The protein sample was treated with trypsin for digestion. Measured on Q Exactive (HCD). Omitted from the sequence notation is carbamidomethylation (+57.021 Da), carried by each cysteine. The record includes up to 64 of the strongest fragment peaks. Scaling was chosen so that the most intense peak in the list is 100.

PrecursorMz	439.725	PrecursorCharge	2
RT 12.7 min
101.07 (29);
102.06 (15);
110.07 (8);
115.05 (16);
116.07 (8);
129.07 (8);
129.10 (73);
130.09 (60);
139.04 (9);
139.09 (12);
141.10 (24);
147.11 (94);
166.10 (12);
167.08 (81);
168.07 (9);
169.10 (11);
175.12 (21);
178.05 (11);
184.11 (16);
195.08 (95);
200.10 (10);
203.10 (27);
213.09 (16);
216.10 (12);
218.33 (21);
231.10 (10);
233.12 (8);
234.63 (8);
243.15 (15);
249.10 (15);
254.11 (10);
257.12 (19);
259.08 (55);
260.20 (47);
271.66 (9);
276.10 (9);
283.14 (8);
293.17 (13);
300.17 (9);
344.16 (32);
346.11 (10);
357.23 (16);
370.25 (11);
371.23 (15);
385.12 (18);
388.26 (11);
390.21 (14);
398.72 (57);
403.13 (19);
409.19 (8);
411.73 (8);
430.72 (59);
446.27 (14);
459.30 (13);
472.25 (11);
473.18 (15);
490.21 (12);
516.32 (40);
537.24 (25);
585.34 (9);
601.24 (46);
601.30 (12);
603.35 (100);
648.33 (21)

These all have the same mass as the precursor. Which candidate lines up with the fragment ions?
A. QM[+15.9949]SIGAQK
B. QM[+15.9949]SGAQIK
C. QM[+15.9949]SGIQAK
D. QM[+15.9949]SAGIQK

It is B, QM[+15.9949]SGAQIK.

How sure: 0.99
Peak annotations: 101.07 is a1, 129.07 is internal-GA, 129.10 is y1-H2O, 130.09 is y1-NH3, 147.11 is y1, 200.10 is internal-AQ, 216.10 is internal-SGA, 257.12 is internal-GAQ, 259.08 is b2-NH3, 260.20 is y2, 276.10 is b2, 293.17 is y6-H2O^2, 344.16 is internal-SGAQ, 346.11 is b3-NH3, 370.25 is y3-H2O, 371.23 is y3-NH3, 388.26 is y3, 403.13 is b4-NH3, 430.72 is prec-H2O^2, 459.30 is y4, 473.18 is b5-H2O, 516.32 is y5, 585.34 is y6-H2O, 601.24 is b6-H2O, 603.35 is y6